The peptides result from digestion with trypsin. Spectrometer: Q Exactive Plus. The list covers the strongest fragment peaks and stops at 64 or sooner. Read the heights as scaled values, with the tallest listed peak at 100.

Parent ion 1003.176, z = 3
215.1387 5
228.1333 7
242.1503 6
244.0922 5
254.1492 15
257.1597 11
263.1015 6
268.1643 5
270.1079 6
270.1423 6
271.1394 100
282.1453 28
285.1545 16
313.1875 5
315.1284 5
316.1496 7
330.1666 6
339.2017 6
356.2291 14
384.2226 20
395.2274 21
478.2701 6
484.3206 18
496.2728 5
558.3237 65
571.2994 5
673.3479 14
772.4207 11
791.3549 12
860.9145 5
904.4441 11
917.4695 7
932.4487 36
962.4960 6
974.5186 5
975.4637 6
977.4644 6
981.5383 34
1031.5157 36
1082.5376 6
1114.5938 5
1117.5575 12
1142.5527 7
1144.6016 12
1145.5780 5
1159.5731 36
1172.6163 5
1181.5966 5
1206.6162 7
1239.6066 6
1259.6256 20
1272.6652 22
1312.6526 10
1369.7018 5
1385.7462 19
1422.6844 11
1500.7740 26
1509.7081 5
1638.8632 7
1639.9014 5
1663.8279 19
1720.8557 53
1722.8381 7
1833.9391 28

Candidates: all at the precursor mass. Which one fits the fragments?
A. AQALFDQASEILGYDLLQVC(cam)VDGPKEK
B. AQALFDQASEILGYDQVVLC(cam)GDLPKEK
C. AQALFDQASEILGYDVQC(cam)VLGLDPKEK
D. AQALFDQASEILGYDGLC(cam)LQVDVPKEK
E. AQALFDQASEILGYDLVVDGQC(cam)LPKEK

Choice A (AQALFDQASEILGYDLLQVC(cam)VDGPKEK). b and y ions matched to peaks: 18 for A, 12 for B, 12 for C, 12 for D and 13 for E.

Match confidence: 99%
Fragment ions: 558.3237 -> y5, 673.3479 -> y6, 772.4207 -> y7, 1031.5157 -> y9, 1159.5731 -> y10, 1272.6652 -> y11, 1385.7462 -> y12, 1500.7740 -> y13, 1663.8279 -> y14, 1720.8557 -> y15, 1833.9391 -> y16, 917.4695 -> y16++, 1117.5575 -> y20++, 1181.5966 -> y21++, 1312.6526 -> y23++, 271.1394 -> b3, 384.2226 -> b4, 932.4487 -> b9, 242.1503 -> y4-H2O++, 1142.5527 -> y10-NH3, 1422.6844 -> b26-NH3++, 356.2291 -> a4, 904.4441 -> a9, 228.1333 -> QV internal, 244.0922 -> DQ internal, 263.1015 -> FD internal, 270.1079 -> DGP internal, 313.1875 -> QAL internal, 315.1284 -> DQA internal, 330.1666 -> SEI internal